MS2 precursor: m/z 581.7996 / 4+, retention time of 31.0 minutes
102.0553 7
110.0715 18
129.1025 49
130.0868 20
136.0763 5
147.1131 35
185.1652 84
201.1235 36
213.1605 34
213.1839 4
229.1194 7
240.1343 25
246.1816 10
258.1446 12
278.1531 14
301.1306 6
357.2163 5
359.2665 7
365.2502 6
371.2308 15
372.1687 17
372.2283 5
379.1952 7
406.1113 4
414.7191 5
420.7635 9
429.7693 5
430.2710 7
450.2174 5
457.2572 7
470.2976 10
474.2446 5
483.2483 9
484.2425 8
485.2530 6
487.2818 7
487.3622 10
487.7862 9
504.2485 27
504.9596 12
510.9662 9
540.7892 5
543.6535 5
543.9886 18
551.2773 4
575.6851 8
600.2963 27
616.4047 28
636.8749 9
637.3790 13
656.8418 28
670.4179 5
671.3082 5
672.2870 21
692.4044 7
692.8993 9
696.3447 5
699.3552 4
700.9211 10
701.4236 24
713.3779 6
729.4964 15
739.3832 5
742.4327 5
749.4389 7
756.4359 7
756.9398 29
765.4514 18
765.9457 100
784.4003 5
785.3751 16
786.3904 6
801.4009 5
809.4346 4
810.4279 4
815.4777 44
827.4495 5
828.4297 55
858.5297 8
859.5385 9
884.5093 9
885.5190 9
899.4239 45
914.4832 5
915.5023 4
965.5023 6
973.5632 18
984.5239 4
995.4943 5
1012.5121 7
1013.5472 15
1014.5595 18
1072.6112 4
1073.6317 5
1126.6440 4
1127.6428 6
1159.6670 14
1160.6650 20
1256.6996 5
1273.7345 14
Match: DLGRDDLNIIAYHPGAVPEMK
Chance of being right: 0.99
Modified residues: none | Elemental formula: C102H162N28O32S | Theoretical neutral mass: 2323.1631 Da | Bond coverage: 11 of 20 | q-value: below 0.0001 | Taxon: Methanococcus maripaludis | Residues the ladder does not order: D1-L2, G3-D6, A11-Y12, P14-V17, P18-E19
Peak labels:
mz,ion
102.06,imm E
110.07,imm H
129.10,y1-H2O
130.09,y1-NH3
136.08,imm Y
147.11,y1
201.12,a2
229.12,b2
258.14,a3
278.15,y2
372.17,int. AYH
414.72,y8 2+
450.22,b8 2+
474.24,y9-H2O 2+
483.25,y9 2+
485.25,int. IAYH
504.25,y4
600.30,y11 2+
656.84,y12 2+
672.29,b6
699.36,y19 3+
713.38,y13 2+
785.38,b7
810.43,y8-H2O
828.43,y8
899.42,b8
965.50,y9
995.49,b9-NH3
1012.51,b9
Probably mixed in: LVEKISVDEIEKIVK [z=3] - b2 213.16, y2 246.18, y3 359.27, b4 470.30, y4 487.36, y5 616.40, b6 670.42, y7 858.53, b8 884.51, y8 973.56, b9 1013.55, b10 1126.64, y10 1159.67

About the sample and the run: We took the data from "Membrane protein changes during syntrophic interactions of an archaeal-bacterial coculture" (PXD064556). Organisms in this study: Nitratidesulfovibrio vulgaris str. Hildenborough and Methanococcus maripaludis S2. Sample conditions: treatment: monoculture; material: whole cells; medium: CCMA medium, anaerobic, 37 °C; time: stationary phase. Proteolysis: trypsin. Fragment spectra were generated by HCD and measured on Orbitrap Exploris 480.